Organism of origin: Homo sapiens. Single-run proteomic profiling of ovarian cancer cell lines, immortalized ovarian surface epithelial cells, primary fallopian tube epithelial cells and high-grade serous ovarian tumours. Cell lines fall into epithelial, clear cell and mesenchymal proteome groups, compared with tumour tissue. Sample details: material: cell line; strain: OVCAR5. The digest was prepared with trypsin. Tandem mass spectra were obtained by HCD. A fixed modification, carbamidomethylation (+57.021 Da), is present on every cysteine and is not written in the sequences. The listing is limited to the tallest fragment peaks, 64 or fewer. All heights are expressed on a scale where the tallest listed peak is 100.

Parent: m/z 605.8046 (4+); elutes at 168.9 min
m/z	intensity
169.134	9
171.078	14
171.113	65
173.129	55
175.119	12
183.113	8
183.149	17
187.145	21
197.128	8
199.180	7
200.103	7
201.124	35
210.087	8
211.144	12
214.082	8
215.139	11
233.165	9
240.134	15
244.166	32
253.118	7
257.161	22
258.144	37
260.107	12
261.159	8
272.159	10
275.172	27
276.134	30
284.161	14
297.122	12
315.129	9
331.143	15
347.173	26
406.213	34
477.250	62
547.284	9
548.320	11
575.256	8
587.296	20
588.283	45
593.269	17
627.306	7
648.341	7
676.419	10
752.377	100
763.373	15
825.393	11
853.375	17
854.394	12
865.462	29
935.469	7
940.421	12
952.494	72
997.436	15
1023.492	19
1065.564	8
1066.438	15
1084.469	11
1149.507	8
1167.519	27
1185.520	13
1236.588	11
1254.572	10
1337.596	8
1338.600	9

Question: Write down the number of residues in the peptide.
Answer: 22 amino acid residues.

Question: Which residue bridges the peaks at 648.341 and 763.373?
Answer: Gap of 115.032 observed, consistent with residue mass 115.027 for aspartate (D).

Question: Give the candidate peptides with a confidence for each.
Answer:
  AVTGYRDPYSGSTISLFQAMQK: very strong, 99%

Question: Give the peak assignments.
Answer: 171.113 is b2; 173.129 is int. VT-CO; 183.113 is int. VT-H2O; 187.145 is int. TI-CO; 197.128 is int. TI-H2O; 200.103 is int. QA; 201.124 is int. VT; 215.139 is int. TI; 233.165 is int. LF-CO; 244.166 is a3; 257.161 is y2-H2O; 258.144 is y2-NH3; 260.107 is int. MQ; 261.159 is int. LF; 272.159 is b3; 275.172 is y2; 276.134 is int. FQ; 331.143 is int. QAM; 347.173 is int. FQA; 406.213 is y3; 477.250 is y4; 588.283 is y5-NH3; 648.341 is b6; 752.377 is y6; 763.373 is b7; 865.462 is y7; 935.469 is y8-NH3; 952.494 is y8; 1023.492 is b9; 1254.572 is b12; 1338.600 is b13-NH3